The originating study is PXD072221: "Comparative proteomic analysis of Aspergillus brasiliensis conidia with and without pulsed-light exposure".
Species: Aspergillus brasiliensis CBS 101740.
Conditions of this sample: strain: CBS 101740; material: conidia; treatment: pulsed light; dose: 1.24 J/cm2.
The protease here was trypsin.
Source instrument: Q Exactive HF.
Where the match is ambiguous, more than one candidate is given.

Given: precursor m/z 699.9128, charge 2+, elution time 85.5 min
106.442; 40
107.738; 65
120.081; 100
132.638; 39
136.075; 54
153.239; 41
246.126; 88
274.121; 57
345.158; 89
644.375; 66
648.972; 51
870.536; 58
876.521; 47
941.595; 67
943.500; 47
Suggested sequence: C[+57.0215]LALAILGEIGLR
How sure: 0.90
Mods: carbamidomethylation on C1
Formula: C62H111N17O17S
Calculated monoisotopic mass: 1397.8065 Da
Share of listed intensity explained: 39%
Bonds covered: 4 of 12
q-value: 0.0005
Protein: TATA-binding protein interacting (TIP20) domain-containing protein (ASPBRDRAFT_111874, A0A1L9V0S9)
Protein positions: 650-662
Species: Aspergillus brasiliensis
Precursor neutral mass: 1397.811 Da
Order taken from the database: C1-L2, L4-A5, G8-R13
Fragment assignments:
m/z 246.13: a2+
m/z 274.12: b2+
m/z 345.16: b3+
m/z 644.38: y6+
m/z 870.54: y8+